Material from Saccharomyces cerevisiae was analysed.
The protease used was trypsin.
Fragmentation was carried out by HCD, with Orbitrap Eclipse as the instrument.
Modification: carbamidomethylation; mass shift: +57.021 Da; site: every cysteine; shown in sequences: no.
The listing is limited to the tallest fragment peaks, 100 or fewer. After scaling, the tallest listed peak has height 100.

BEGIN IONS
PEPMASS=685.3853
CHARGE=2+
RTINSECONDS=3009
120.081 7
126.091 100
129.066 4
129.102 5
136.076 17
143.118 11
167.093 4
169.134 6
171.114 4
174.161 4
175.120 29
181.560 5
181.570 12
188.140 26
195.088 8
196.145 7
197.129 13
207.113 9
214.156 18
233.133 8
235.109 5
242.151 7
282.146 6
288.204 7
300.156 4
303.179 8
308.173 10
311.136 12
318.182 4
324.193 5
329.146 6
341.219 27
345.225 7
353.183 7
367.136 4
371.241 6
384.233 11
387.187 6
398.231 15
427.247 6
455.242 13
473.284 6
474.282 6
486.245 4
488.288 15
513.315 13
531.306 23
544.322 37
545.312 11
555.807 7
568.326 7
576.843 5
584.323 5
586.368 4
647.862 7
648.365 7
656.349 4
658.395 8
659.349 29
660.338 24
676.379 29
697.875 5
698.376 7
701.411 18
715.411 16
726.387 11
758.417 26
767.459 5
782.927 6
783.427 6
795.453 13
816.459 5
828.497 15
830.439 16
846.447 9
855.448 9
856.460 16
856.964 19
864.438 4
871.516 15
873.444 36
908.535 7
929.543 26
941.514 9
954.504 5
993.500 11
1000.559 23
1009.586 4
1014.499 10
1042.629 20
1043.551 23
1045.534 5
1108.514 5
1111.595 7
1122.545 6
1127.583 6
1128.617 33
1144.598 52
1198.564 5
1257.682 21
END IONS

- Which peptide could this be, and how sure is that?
  QIQEK(+42.01)K(+42.01)GWLR, probability 90%

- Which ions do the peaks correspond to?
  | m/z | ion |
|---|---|
| 175.120 | y1 |
| 288.204 | y2 |
| 474.282 | y3 |
| 531.306 | y4 |
| 701.411 | y5 |
| 871.516 | y6 |
| 1000.559 | y7 |
| 1128.617 | y8 |
| 242.151 | b2 |
| 1111.595 | y8-NH3 |
| 555.807 | y8-H2O^2+ |
| 353.183 | b3-NH3 |
| 214.156 | a2 |
| 676.379 | parent-H2O^2+ |
| 126.091 | Imm-K(ac)-NH3 |
| 143.118 | Imm-K(ac) |

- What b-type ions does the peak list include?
  b2.